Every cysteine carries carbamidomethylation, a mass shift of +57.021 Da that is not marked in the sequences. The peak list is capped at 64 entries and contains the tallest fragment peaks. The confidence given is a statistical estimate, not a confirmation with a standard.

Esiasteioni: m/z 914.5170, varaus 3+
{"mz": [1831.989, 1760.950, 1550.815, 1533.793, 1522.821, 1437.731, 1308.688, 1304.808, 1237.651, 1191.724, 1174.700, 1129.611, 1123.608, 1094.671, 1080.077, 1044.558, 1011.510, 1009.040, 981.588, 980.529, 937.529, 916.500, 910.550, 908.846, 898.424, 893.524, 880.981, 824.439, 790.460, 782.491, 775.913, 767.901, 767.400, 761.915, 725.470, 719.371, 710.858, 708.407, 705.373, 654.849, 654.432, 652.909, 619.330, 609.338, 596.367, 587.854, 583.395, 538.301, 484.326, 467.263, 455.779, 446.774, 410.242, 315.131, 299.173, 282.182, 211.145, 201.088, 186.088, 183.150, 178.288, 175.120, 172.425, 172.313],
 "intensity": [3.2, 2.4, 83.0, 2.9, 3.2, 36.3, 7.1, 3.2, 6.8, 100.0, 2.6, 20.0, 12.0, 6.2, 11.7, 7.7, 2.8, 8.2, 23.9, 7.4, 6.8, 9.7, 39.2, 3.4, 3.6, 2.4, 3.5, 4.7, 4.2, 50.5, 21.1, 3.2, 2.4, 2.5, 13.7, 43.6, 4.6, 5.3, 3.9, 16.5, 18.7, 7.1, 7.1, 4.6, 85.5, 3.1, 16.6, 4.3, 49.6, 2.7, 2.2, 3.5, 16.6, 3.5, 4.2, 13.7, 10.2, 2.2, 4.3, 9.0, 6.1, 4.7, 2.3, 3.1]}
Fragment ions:
y1+ +R	175.120
y4+ +PLV	484.326
y5+ +V	583.395
y6+ +A	654.432
y7+ +A	725.470
y8+ +G	782.491
y9+ +Q	910.550
y9++	455.779
y10+ +A	981.588
y11+ +L	1094.671
y12+ +P	1191.724
y12++	596.367
y13+ +I	1304.808
y13++	652.909
b2+ +NA	186.088
b3+ +L	299.173
b7+	790.460
b8+ +F	937.529
b9+ +W	1123.608
b10+ +N	1237.651
b10++	619.330
b11+ +A	1308.688
b11++	654.849
b12+ +E	1437.731
b12++	719.371
b13+ +I	1550.815
b13++	775.913
b14++ +P	824.439
b15+ +L	1760.950
b15++	880.981
b16+ +A	1831.989
b16++	916.500
b17++ +Q	980.529
b18++ +G	1009.040
b19++ +A	1044.558
b20++ +A	1080.077
b21++ +V	1129.611
y9-NH3+	893.524
y12-NH3+	1174.700
y12-NH3++	587.854
b12-NH3++	710.858
b13-NH3+	1533.793
b13-NH3++	767.400
a13+	1522.821
prec-NH3+++	908.846
internal IP-CO	183.150
internal AE	201.088
internal IP	211.145
internal PLA	282.182
internal NAE	315.131
internal PLAQ	410.242
internal PLAQG	467.263
internal PLAQGA	538.301
b13-NH3++ isotope	767.901
Best candidate: NALQLLHFWNAEIPLAQGAAVPLVR [very strong]
Chemical formula: C128H201N35O32 | Precursor mass error: +4.2 ppm | Backbone bonds with an ion: 18 of 24 | Protein: Non-specific ribonucleoside hydrolase RihC (rihC, Q8XA41) | Protein's organism: Escherichia coli | Observed mass: 2740.529 Da | Order not shown by the fragments: N1-A2, Q4-H7, P22-V24

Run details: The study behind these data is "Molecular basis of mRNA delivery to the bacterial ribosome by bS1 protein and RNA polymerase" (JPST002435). Material from Escherichia coli was analysed. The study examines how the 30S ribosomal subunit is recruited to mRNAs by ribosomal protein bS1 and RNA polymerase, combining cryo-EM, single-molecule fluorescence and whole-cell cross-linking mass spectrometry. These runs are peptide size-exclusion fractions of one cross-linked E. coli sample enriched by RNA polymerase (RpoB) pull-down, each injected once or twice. Recorded for this sample: fraction: peptide SEC fraction 6. Protease used: trypsin. Peptides were fragmented with HCD and the spectra were recorded on Orbitrap Fusion Lumos.